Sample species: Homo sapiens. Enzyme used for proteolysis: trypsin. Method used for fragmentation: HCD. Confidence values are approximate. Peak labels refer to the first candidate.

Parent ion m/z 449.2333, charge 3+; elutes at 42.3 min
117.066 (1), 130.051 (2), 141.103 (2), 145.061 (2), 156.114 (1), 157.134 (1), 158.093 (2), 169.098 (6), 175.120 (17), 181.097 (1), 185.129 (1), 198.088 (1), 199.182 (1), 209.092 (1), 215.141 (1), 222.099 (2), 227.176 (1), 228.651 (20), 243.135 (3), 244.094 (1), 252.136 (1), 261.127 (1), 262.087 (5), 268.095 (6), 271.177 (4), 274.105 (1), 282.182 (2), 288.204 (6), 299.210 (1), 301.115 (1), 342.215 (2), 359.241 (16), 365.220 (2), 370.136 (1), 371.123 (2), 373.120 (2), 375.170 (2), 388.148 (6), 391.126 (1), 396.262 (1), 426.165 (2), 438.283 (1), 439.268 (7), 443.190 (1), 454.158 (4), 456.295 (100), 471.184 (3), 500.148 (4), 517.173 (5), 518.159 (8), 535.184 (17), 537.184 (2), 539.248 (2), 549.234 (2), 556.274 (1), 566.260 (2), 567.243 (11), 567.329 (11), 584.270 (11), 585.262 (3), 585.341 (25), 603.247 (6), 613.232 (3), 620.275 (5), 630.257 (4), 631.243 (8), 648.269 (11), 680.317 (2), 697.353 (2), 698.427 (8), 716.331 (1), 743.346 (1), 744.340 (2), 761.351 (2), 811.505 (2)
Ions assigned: y1 +R 175.120; y2 +L 288.204; y3 +A 359.241; y4 +P 456.295; y4^2 228.651; y5 +E 585.341; y6 +L 698.427; y7 +L 811.505; b2 +SG 145.061; b3 +E 274.105; b4 +N 388.148; b5 +M[Oxidation] 535.184; b6 +L 648.269; b7 +L 761.351; y1-17 158.093; y2-17 271.177; y3-17 342.215; y4-18 438.283; y4-17 439.268; y5-18 567.329; b4-18 370.136; b4-17 371.123; b5-64 471.184; b5-18 517.173; b5-17 518.159; b6-64 584.270; b6-18 630.257; b6-17 631.243; b7-64 697.353; b7-18 743.346; a2 117.066; a6 620.275; internal PA-28 141.103; internal AL-28 157.134; internal PA 169.098; internal AL 185.129; internal LL-28 199.182; internal LE-28 215.141; internal LL 227.176; internal LE 243.135; internal EN 244.094; internal M[Oxidation]L 261.127; internal NM[Oxidation] 262.087; internal PAL 282.182; internal GEN 301.115; internal NM[Oxidation]L 375.170
Suggested sequence: SGENM[Oxidation]LLEPALR (prob. 99%)
Cleavages seen: 10 of 11
From protein: Uncharacterized protein C1orf87 (C1orf87, Q8N0U7)
Residues: 530-541
Organism: Homo sapiens
Residues whose order the peaks leave open: S1-G2